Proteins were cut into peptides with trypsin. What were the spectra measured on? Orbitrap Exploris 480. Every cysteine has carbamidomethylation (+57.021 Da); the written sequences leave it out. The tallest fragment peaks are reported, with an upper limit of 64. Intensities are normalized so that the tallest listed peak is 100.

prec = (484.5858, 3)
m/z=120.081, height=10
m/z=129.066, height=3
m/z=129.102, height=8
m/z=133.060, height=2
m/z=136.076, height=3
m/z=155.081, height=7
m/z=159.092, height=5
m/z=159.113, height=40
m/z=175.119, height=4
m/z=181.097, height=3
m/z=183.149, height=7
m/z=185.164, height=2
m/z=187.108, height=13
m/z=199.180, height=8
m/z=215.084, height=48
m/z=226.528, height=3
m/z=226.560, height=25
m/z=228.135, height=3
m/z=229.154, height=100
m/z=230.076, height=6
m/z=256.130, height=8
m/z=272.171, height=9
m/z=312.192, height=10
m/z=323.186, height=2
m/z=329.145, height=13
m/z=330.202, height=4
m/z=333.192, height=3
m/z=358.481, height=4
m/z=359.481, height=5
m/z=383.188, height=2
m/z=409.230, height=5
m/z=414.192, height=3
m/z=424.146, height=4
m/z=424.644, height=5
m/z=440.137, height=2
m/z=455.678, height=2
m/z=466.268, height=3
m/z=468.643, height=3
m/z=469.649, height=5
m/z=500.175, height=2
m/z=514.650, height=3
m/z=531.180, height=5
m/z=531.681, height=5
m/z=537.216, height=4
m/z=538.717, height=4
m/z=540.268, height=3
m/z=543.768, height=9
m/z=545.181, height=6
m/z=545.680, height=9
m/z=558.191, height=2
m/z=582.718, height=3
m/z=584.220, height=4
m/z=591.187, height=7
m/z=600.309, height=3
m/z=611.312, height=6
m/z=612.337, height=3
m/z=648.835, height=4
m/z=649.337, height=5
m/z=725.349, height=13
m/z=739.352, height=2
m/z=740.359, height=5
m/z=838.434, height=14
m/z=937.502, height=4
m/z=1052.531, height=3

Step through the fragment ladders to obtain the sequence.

The precursor at m/z 484.5858, charge 3+, has a neutral mass of 1450.736 Da.

From the C-terminus, the y series, with water plus one proton (19.018) as its origin:
y1 175.119: +156.101 = R
y2 272.171: +97.052 = P
y3 409.230: +137.059 = H
y4 540.268: +131.038 = M
y5 611.312: +71.044 = A
y6 725.349: +114.037 = N
y7 838.434: +113.085 = L/I
y8 937.502: +99.068 = V
y9 1052.531: +115.029 = D
From the end of the y ladder to the whole peptide (MH+): 399.21 = a gap of unknown composition

Reading, N- to C-terminus: [399.21 Da]DVLNAMHPR (unresolved stretches are given as masses). Read L as L or I.

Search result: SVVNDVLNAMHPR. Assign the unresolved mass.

SVVN weighs 399.212, for the gap of 399.21.
Calculated mass 1450.735 Da; observed 1450.736 Da.

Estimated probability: 99%
Fragment annotation:
175.119: y1
272.171: y2
409.230: y3
540.268: y4
611.312: y5
725.349: y6
838.434: y7
937.502: y8
1052.531: y9
187.108: b2
383.188: b4-NH3
159.113: a2
329.145: int VND